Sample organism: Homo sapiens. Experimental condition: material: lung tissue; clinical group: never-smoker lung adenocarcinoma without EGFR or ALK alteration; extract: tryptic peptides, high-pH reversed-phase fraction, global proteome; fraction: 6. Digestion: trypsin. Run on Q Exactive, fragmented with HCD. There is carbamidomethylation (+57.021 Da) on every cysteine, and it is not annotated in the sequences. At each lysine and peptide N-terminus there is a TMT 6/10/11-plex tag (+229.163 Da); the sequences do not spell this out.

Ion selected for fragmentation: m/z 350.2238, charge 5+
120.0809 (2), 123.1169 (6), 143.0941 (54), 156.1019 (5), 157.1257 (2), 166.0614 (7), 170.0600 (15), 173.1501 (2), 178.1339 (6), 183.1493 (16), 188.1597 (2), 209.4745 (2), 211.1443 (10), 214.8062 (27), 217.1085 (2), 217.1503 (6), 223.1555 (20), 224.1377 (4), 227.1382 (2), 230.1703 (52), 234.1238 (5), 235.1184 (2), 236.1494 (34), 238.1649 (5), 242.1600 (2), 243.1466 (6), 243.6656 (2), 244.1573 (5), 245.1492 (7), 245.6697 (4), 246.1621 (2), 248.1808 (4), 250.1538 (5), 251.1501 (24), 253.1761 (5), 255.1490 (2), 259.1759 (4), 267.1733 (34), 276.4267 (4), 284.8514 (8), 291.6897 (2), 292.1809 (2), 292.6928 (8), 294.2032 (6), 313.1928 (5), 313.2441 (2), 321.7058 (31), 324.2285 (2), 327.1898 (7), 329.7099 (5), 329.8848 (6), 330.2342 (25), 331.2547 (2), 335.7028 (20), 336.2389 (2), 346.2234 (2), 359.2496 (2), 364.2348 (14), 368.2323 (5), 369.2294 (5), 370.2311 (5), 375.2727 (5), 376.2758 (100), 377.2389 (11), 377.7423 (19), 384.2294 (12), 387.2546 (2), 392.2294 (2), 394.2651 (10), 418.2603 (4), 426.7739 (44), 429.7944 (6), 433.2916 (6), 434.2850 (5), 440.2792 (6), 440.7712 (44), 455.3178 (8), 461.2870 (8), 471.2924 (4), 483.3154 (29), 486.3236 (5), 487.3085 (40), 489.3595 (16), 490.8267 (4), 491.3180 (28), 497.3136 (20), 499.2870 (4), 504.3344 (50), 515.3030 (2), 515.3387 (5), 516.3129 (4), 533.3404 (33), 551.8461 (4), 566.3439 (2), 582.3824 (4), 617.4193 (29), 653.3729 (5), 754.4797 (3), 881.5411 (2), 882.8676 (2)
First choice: FRHPLLHIQK (0.99)
Mods: only the fixed ones
Calculated monoisotopic mass: 1746.0823 Da
Error: +0.2 ppm
Intensity explained: 53%
Bond coverage: 9 of 9
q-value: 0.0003
Species: Homo sapiens
Measured neutral mass: 1746.083 Da
Order taken from the database: none
Fragment matches: 376.2758 y1 | 504.3344 y2 | 617.4193 y3 | 754.4797 y4 | 377.7423 y4^2 | 434.2850 y5^2 | 490.8267 y6^2 | 377.2389 b1 | 533.3404 b2 | 267.1733 b2^2 | 335.7028 b3^2 | 224.1377 b3^3 | 384.2294 b4^2 | 440.7712 b5^2 | 497.3136 b6^2 | 359.2496 y1-NH3 | 486.3236 y2-H2O | 487.3085 y2-NH3 | 244.1573 y2-NH3^2 | 369.2294 y4-NH3^2 | 516.3129 b2-NH3 | 653.3729 b3-NH3 | 327.1898 b3-NH3^2 | 183.1493 PL-CO internal | 211.1443 PL internal | 223.1555 LH-CO internal | 235.1184 HP internal | 251.1501 LH internal | 324.2285 PLL internal | 364.2348 LLH internal | 461.2870 HPLL internal | 120.0809 imm. F | 230.1703 intact tag